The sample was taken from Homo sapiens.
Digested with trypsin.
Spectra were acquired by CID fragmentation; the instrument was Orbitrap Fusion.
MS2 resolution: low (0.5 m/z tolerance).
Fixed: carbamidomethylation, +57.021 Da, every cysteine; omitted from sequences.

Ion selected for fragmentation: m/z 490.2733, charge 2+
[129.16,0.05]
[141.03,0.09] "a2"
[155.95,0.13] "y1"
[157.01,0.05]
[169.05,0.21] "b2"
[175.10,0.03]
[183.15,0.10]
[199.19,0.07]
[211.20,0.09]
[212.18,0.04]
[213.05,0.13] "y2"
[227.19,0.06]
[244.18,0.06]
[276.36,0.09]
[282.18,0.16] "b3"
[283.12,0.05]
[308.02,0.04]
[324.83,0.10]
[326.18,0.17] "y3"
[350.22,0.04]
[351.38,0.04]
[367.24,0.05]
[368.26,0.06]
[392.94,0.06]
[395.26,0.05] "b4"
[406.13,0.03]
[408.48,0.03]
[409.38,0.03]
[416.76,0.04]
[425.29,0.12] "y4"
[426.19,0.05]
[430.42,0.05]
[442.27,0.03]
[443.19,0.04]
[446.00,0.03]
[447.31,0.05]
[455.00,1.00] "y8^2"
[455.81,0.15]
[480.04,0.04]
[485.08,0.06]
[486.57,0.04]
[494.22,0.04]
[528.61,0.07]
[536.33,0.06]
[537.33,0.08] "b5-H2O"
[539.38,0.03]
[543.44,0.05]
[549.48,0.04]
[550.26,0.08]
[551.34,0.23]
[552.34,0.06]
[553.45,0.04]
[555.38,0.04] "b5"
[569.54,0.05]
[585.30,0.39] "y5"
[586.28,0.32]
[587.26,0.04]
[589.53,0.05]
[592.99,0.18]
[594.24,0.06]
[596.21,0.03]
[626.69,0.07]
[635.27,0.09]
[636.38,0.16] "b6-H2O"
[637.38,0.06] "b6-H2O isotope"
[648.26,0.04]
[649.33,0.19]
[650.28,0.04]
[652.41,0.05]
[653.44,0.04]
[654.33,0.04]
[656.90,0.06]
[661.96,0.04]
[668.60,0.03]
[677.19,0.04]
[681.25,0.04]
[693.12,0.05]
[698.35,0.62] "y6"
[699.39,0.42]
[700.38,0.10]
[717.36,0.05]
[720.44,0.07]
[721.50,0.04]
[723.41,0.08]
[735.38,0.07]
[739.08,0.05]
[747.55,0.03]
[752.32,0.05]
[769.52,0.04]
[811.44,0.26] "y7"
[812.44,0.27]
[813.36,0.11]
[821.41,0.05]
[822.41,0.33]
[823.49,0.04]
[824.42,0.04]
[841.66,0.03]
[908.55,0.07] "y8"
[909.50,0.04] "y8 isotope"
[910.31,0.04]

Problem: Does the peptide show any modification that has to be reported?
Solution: No, none to report.

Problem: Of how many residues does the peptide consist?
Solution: It has 9 residues.

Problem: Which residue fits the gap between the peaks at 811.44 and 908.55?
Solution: The residue mass of proline (P) is 97.05, which matches the gap of 97.11.

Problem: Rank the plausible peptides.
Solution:
#1 APIICVLGH - 99%

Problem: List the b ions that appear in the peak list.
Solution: b2, b3, b4 and b5.

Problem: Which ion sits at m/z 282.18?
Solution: mz=282.18; ion=b3; description=the first 3 residues (API), charge 1+